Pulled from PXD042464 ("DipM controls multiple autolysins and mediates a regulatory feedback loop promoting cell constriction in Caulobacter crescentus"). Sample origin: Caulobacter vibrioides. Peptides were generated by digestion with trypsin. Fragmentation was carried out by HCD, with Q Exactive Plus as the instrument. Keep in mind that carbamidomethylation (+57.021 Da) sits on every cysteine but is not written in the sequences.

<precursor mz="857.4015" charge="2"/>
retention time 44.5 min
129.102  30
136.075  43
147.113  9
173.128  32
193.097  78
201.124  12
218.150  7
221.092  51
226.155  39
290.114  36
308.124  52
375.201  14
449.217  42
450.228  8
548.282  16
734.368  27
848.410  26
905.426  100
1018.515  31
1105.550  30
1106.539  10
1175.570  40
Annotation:
848.41 → y8
905.43 → y9
Match: HFGDLPAAGDIGMEAGR (confidence 60%); alternatively anything else (confidence 40%)
Precursor neutral mass: 1712.788 Da